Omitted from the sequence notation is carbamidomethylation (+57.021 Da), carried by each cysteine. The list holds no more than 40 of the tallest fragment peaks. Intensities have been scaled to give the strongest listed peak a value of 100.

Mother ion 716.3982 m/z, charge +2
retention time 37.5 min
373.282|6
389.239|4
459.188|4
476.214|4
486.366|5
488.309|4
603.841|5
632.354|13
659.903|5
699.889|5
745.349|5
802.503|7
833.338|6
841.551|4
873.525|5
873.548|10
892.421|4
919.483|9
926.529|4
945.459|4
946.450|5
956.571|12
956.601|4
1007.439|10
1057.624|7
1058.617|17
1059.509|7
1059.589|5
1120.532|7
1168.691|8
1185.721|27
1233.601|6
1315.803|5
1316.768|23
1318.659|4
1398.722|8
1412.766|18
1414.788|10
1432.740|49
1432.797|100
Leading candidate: DMKTDQNIILLK
Posterior probability: 99%
Modifications: none | Chemical formula: C62H110N16O20S | Theoretical neutral mass: 1430.7803 Da | Precursor error: +1.1 ppm | Explained intensity: 25% | Cleavages seen: 8 of 11 | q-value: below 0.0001 | Precursor neutral mass: 1430.782 Da | Order taken from the database: Q6-N7, L10-K12
Fragment annotation:
373.282  y3
486.366  y4
841.551  y7
956.571  y8
1057.624  y9
1185.721  y10
1316.768  y11
476.214  b4
833.338  b7
1059.509  b9
1168.691  y10-NH3
459.188  b4-NH3

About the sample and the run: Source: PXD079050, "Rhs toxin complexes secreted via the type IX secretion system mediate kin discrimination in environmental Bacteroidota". The sample comes from Chryseobacterium nematophagum. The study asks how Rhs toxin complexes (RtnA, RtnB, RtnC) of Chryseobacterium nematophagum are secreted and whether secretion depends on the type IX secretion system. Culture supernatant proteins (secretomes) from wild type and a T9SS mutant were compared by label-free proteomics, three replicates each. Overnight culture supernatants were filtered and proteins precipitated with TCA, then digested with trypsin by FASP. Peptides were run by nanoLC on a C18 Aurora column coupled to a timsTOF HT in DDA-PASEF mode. Sample details: material: culture supernatant (secreted proteins); genotype: wild type; time: overnight culture; extract: TCA precipitation. The proteins were cleaved with trypsin. Acquired on timsTOF HT.